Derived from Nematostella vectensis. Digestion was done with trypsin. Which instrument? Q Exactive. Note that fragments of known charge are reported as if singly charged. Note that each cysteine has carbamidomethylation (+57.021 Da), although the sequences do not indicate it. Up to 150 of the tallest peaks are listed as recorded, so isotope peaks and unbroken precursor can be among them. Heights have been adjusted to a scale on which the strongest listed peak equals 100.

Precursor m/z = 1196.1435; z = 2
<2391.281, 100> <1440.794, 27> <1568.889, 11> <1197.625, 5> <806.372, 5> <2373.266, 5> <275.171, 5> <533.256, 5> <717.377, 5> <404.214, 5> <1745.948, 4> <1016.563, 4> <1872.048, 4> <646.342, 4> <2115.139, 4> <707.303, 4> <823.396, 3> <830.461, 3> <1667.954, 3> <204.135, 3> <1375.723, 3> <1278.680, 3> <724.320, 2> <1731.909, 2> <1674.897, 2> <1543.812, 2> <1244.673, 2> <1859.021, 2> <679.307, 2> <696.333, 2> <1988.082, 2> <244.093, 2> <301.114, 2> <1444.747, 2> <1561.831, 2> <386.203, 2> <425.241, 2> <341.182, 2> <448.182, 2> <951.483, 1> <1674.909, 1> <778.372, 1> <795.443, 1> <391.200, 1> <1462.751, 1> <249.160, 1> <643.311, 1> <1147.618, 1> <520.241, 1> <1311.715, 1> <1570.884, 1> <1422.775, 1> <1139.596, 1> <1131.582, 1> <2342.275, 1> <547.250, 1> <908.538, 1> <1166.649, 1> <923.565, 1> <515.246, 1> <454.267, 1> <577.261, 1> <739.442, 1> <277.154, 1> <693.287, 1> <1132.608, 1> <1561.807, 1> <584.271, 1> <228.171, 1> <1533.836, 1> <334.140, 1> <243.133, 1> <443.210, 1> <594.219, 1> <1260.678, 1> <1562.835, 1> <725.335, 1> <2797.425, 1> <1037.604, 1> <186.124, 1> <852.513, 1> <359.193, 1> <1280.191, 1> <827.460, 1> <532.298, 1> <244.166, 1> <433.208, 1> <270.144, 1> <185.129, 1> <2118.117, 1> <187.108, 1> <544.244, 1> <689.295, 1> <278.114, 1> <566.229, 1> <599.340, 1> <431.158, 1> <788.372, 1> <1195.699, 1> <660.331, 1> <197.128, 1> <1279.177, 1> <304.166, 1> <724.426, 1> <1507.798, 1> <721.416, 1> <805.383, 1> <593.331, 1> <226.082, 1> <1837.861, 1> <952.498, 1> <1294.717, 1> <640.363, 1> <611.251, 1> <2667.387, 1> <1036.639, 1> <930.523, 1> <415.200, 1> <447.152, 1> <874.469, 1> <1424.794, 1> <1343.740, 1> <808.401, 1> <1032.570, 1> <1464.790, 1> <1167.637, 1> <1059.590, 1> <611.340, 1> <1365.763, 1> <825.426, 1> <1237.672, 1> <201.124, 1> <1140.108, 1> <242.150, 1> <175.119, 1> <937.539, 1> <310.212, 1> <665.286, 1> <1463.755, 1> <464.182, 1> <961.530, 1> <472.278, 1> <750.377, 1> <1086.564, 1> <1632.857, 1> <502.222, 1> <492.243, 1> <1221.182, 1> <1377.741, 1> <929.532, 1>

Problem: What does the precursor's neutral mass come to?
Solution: 2390.272 Da [(m/z − 1.00728) × 2].

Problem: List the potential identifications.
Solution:
* LYNEGFVKPVIDSVLALEEAGK [0.99]

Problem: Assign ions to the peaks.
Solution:
- 204.135: y2
- 275.171: y3
- 404.214: y4
- 533.256: y5
- 646.342: y6
- 717.377: y7
- 830.461: y8
- 929.532: y9
- 1016.563: y10
- 1131.582: y11
- 1244.673: y12
- 1343.740: y13
- 1440.794: y14
- 1568.889: y15
- 1667.954: y16
- 1872.048: y18
- 2115.139: y20
- 1139.596: y21++
- 277.154: b2
- 391.200: b3
- 520.241: b4
- 577.261: b5
- 823.396: b7
- 951.483: b8
- 1147.618: b10
- 1375.723: b12
- 1462.751: b13
- 1561.831: b14
- 1674.909: b15
- 1745.948: b16
- 1859.021: b17
- 1988.082: b18
- 186.124: y2-H2O
- 187.108: y2-NH3
- 386.203: y4-H2O
- 515.246: y5-H2O
- 1422.775: y14-H2O
- 707.303: b6-NH3
- 805.383: b7-H2O
- 806.372: b7-NH3
- 1444.747: b13-H2O
- 1543.812: b14-H2O
- 249.160: a2
- 492.243: a4
- 1533.836: a14
- 2391.281: p
- 185.129: internal-LA
- 197.128: internal-PV
- 226.082: internal-NE-H2O
- 228.171: internal-VK
- 243.133: internal-LE
- 244.093: internal-NE
- 278.114: internal-YN
- 301.114: internal-NEG
- 304.166: internal-GFV
- 310.212: internal-PVI
- 334.140: internal-EGF
- 425.241: internal-PVID
- 433.208: internal-EGFV
- 443.210: internal-ALEE
- 448.182: internal-NEGF
- 611.340: internal-PVIDSV
- 1140.108: y21++ M+1
- 1463.755: b13 M+1
- 1562.835: b14 M+1